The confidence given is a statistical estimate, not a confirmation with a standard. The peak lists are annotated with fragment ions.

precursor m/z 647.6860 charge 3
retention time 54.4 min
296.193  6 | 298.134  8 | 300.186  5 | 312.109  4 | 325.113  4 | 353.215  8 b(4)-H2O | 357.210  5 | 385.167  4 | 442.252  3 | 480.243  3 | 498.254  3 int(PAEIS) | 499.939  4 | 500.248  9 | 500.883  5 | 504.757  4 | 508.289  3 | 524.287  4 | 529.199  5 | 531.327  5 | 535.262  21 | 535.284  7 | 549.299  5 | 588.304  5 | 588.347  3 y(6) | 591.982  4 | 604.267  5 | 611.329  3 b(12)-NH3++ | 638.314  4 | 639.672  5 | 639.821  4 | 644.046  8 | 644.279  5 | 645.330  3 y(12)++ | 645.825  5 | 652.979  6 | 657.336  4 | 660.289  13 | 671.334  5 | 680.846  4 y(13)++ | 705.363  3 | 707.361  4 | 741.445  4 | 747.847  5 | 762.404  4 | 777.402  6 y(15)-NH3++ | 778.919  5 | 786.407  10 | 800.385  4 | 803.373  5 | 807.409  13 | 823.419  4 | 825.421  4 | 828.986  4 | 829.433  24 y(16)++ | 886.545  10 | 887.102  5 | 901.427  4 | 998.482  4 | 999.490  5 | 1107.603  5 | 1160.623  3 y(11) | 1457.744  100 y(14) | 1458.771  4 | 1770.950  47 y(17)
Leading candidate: AVISIPAEISKEDAIAEGK [highly likely]
Modified residues: none | Chemical formula: C85H145N21O30 | Monoisotopic mass: 1940.0466 Da | Precursor mass error: -5.4 ppm | Explained intensity: 41% | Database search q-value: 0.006 | Measured neutral mass: 1940.036 Da

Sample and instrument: Protease used: trypsin.